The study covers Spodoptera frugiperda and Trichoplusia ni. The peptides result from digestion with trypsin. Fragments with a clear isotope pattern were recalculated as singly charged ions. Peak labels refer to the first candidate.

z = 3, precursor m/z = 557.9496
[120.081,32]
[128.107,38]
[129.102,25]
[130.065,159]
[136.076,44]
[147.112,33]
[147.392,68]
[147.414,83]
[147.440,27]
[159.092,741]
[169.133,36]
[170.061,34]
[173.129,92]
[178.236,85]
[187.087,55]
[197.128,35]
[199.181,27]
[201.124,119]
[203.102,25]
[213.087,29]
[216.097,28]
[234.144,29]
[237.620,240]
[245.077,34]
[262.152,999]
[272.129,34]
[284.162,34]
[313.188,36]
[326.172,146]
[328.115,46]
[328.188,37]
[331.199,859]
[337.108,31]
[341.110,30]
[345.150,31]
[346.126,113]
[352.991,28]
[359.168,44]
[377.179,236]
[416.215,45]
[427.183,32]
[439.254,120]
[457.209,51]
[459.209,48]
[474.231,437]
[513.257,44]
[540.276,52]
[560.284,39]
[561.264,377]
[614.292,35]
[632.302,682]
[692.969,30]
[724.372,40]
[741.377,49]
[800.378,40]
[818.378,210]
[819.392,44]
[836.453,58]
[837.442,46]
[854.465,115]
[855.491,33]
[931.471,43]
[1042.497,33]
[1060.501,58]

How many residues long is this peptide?
Length: 15 residues.

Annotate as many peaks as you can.
y2: 262.15
y3: 377.18
y4: 474.23
y4(2+): 237.62
y5: 561.26
y6: 632.30
y7: 818.38
y8: 931.47
y9: 1060.50
b2: 201.12
b4: 416.22
b7: 741.38
b8: 854.47
y3-H2O: 359.17
y4-NH3: 457.21
y5-H2O(2+): 272.13
y6-H2O: 614.29
y7-H2O: 800.38
y9-H2O: 1042.50
b3-H2O: 284.16
b8-H2O: 836.45
b8-NH3: 837.44
a2: 173.13
int(PV-CO): 169.13
int(PV): 197.13
int(TT): 203.10
int(PN(+0.98)): 213.09
int(TN): 216.10
int(PVE): 326.17
int(PVEL): 439.25
imm W: 159.09

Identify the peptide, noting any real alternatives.
VTTNPVELWASPN(+0.98)SR
P(correct): 99%